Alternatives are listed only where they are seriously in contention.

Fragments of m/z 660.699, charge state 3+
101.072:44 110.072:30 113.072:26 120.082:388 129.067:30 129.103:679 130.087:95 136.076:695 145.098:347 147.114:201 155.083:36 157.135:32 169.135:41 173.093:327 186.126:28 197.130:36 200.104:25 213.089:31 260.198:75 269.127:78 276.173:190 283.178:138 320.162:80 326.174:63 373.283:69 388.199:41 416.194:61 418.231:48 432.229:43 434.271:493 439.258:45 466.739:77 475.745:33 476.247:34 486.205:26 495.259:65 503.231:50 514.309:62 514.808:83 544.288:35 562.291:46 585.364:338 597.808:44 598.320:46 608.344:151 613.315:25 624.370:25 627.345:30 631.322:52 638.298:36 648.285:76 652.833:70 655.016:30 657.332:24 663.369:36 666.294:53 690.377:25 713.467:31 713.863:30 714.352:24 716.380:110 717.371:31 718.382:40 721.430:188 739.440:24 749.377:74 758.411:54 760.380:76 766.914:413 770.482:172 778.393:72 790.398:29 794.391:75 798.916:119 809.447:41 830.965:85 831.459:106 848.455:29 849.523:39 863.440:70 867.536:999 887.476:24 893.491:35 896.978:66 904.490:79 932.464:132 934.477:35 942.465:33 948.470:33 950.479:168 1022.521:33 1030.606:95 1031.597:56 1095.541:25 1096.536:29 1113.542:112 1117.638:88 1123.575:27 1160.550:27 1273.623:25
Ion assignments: 147.114 [y1 +K], 260.198 [y2 +L], 373.283 [y3 +I], 585.364 [y5 +PD], 713.467 [y6 +K], 770.482 [y7 +G], 867.536 [y8 +P], 434.271 [y8(2+)], 1030.606 [y9 +Y], 1117.638 [y10 +S], 718.382 [y13(2+) +GNF], 766.914 [y14(2+) +P], 830.965 [y15(2+) +K], 904.490 [y16(2+) +F], 173.093 [b2 +TA], 320.162 [b3 +F], 716.380 [b7], 863.440 [b8 +F], 432.229 [b8(2+)], 950.479 [b9 +S], 475.745 [b9(2+)], 1113.542 [b10 +Y], 129.103 [y1-H2O], 130.087 [y1-NH3], 849.523 [y8-H2O], 758.411 [y14-NH3(2+)], 155.083 [b2-H2O], 932.464 [b9-H2O], 466.739 [b9-H2O(2+)], 1095.541 [b10-H2O], 145.098 [a2], 655.016 [precursor-NH3(3+)], 186.126 [internal-GK], 213.089 [internal-PD], 269.127 [internal-PGN], 276.173 [internal-FK], 283.178 [internal-KPG], 326.174 [internal-PDI], 416.194 [internal-PGNF], 439.258 [internal-PDIL], 495.259 [internal-PGKPD], 503.231 [internal-PGNFS], 608.344 [internal-PGKPDI], 666.294 [internal-PGNFSY], 120.082 [imm F], 136.076 [imm Y], 476.247 [b9(2+) 13C], 831.459 [y15(2+) 13C], 1096.536 [b10-H2O 13C]
Ranking:
1. TAFKPGNFSYPGKPDILK [0.90]
Modified residues: none; Molecular formula: C94H142N22O25; Theoretical neutral mass: 1979.0516 Da; Bonds covered: 14 of 17; Protein match: Menaquinol oxidoreductase (C3Y92_18540, A0A4P6HUG8); Protein positions: 27-44

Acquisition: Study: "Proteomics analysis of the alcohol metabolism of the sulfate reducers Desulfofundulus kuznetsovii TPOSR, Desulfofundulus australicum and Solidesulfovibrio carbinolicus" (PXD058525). The protease used was trypsin. The spectra come from Orbitrap Exploris 480, and fragmentation was by HCD.